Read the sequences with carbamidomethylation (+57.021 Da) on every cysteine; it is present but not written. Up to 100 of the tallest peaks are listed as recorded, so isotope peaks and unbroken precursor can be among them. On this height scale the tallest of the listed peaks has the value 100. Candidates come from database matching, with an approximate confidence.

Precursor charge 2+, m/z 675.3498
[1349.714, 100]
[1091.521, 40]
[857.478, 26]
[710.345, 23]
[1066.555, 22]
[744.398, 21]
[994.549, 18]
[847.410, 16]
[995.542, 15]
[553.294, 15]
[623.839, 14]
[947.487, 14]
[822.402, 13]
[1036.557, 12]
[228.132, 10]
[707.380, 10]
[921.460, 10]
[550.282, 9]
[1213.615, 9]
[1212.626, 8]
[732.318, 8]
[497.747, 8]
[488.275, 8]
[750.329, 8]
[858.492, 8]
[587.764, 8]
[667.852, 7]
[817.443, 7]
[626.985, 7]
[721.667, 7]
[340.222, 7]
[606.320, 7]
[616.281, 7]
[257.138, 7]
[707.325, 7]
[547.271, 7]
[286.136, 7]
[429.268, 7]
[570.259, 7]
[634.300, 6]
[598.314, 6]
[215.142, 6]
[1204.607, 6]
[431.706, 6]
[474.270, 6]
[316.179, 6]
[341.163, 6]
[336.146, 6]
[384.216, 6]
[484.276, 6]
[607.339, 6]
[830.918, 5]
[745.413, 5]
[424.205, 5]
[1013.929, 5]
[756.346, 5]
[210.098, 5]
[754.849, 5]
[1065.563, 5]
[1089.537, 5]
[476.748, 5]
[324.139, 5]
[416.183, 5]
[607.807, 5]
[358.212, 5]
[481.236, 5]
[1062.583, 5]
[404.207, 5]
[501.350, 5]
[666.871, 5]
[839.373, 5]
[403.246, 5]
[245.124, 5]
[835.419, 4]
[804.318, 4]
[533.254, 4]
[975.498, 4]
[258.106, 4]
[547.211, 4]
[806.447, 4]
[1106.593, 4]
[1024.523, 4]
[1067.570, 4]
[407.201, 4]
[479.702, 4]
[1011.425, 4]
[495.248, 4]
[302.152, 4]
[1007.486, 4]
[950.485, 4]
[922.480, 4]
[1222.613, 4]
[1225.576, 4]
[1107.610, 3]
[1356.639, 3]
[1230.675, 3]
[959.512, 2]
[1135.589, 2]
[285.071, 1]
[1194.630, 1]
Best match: HFTFTDLLNNK (90%)
PTMs: none; Molecular formula: C62H92N16O18; Monoisotopic mass: 1348.6776 Da; Bond coverage: 7 of 10; Protein: Regulator of G-protein signaling 22 (Rgs22, G3UYX5); Residues: 843-853; Observed mass: 1348.685 Da; Residues the ladder does not order: T3-F4, D6-L7, N10-K11
Peak identities:
y7 817.443
y9 +TF 1065.563
y10 +F 1212.626
b4 533.254
b5 +T 634.300
b7++ +DL 431.706
b8 +L 975.498
b9 +N 1089.537
y8-NH3 947.487
y10-H2O 1194.630
y10-NH3++ 598.314
b5-H2O 616.281
a2 257.138

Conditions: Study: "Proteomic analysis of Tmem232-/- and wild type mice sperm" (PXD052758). Taxonomy: Mus musculus. Cleavage enzyme: trypsin. The experiment used timsTOF Pro as its mass spectrometer. Fragment m/z values are singly charged equivalents where a charge could be assigned, and as recorded otherwise.